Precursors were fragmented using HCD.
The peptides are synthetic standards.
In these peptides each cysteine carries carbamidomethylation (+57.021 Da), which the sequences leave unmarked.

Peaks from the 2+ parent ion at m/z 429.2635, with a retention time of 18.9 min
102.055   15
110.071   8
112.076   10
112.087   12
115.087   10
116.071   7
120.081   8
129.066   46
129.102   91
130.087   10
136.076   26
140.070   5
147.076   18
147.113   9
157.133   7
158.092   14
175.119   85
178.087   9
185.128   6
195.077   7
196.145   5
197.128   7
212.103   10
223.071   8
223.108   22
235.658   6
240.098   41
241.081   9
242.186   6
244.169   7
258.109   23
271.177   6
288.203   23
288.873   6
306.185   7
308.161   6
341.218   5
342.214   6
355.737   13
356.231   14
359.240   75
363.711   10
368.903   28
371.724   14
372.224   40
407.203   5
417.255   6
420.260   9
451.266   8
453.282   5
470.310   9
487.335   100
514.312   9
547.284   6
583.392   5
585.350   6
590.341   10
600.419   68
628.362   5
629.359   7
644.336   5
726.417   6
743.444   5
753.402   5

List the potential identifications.
EQIKALR
Conf.: 99%

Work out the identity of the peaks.
a(1) 102.06; imm(R-NH3) 112.09; internal AL-CO 157.13; y(1)-NH3 158.09; y(1) 175.12; internal AL 185.13; y(4)-NH3(2+) 235.66; b(2)-H2O 240.10; b(2)-NH3 241.08; internal IK 242.19; y(4)(2+) 244.17; b(2) 258.11; y(2)-NH3 271.18; y(2) 288.20; y(6)-NH3(2+) 356.23; y(3) 359.24; prec-H2O(2+) 420.26; y(4)-NH3 470.31; y(4) 487.34; y(5)-NH3 583.39; y(5) 600.42

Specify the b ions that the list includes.
b2.

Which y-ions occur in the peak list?
y1, y2, y3, y4 and y5.